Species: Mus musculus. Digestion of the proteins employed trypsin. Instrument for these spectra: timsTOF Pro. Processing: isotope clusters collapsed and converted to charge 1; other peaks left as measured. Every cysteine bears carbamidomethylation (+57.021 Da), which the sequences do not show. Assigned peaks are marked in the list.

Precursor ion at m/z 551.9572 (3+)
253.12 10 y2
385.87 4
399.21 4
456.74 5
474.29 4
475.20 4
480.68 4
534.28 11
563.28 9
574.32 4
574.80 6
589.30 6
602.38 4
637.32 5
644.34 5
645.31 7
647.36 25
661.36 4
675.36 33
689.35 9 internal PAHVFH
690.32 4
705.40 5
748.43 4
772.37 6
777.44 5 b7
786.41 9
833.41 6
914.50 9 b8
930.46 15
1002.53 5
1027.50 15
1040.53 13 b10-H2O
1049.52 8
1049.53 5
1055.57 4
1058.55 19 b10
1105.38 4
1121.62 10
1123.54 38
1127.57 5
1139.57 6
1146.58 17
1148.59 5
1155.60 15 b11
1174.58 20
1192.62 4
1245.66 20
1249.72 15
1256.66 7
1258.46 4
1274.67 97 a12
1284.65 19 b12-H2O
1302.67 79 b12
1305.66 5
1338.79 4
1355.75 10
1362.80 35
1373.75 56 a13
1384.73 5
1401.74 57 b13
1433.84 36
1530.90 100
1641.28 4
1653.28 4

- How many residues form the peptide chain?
  It has 15 residues.

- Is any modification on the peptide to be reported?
  No modification to report.

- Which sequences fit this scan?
  KPPAHVFHSGPFVYA [fairly confident]